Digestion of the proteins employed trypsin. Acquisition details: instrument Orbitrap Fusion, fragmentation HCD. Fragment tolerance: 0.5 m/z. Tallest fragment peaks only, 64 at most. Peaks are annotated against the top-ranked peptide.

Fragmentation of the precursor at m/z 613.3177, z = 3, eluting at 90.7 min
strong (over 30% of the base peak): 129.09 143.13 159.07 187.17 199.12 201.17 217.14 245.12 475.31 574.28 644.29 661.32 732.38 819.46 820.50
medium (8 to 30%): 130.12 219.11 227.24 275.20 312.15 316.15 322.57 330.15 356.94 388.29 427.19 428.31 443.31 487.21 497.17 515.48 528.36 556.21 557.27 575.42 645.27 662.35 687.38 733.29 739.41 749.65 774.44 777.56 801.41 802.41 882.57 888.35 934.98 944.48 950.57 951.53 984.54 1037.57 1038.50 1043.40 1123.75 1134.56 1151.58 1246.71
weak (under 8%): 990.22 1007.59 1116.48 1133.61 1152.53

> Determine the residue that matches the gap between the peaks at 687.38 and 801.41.
They sit 114.03 apart, and that matches asparagine (N) (residue mass 114.04).

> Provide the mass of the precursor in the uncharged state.
1836.931 Da, obtained as 3 × (m/z − 1.00728).

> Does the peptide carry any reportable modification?
No reportable modification.

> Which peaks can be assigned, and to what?
129.09  y1-H2O
217.14  a2
245.12  b2
275.20  y2
388.29  y3
475.31  y4
574.28  b5 or y5
661.32  y6
662.35  y6 13C
687.38  b6
732.38  y7
733.29  y7 13C
801.41  b7
819.46  y8
820.50  y8 13C
888.35  b8
950.57  y9
1037.57  y10
1038.50  y10 13C
1133.61  y11-H2O
1134.56  y11-NH3
1151.58  y11
1152.53  y11 13C

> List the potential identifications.
MLESLLNSMSASVSLQK (firm, 99%)

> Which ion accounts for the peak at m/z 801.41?
The m/z 801.41 peak is b7, meaning the first 7 residues (MLESLLN), charge 1+.